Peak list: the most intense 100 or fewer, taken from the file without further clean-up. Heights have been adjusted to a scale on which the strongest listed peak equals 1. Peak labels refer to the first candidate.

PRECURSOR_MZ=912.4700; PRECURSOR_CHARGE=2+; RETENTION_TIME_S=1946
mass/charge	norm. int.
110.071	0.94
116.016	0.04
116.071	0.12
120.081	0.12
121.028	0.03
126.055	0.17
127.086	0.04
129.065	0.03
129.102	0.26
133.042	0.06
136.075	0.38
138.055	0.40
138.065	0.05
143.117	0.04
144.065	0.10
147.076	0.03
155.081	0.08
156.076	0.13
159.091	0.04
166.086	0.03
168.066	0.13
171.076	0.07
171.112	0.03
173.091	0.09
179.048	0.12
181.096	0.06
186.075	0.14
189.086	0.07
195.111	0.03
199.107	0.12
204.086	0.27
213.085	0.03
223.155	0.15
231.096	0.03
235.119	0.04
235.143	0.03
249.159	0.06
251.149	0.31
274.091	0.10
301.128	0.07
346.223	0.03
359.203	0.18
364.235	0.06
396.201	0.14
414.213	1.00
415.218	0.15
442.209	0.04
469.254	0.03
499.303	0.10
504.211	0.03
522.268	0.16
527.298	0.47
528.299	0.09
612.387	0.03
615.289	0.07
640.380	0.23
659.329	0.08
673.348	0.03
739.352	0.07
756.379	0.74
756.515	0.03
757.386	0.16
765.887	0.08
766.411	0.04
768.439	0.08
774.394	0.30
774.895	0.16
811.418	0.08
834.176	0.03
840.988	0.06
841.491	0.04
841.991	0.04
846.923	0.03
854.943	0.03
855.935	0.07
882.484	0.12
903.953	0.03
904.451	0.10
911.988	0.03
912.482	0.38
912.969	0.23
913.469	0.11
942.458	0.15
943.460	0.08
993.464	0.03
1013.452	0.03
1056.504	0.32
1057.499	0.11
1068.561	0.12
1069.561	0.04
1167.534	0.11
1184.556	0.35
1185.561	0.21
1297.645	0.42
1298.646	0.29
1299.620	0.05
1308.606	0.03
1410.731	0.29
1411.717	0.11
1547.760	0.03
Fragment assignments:
116.071	y1
359.203	y3
522.268	y4
659.329	y5
756.379	y6
942.458	y7
1056.504	y8
1184.556	y9
1297.645	y10
1410.731	y11
774.394	y12++
855.935	y13++
414.213	b3
527.298	b4
640.380	b5
768.439	b6
882.484	b7
1068.561	b8
811.418	b12++
854.943	b13++
739.352	y6-NH3
1167.534	y9-NH3
765.887	y12-NH3++
846.923	y13-H2O++
396.201	b3-H2O
249.159	a2
499.303	a4
612.387	a5
903.953	prec-NH3++
223.155	internal HL-CO
235.119	internal PH
251.149	internal HL
301.128	internal YH
364.235	internal HLI
110.071	H immonium
136.075	Y immonium
159.091	W immonium
415.218	b3 M+1
528.299	b4 M+1
757.386	y6 M+1
774.895	y12++ M+1
943.460	y7 M+1
1057.499	y8 M+1
1069.561	b8 M+1
1185.561	y9 M+1
1298.646	y10 M+1
Top hit: LYHLIQNWPHYRSP (very strong, 99%)
Molecular formula: C87H122N24O20; Theoretical neutral mass: 1822.9267 Da; From protein: Peptidoglycan recognition protein 1 (PGLYRP1, O75594); Residues whose order the peaks leave open: none

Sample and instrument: Sample source (organism): Homo sapiens. Experimental condition: material: urine; clinical group: healthy; extract: endogenous peptide fraction (ultrafiltrate); fraction: fraction 7-9; method: LC-MS/MS, Q Exactive. Fragmentation: HCD.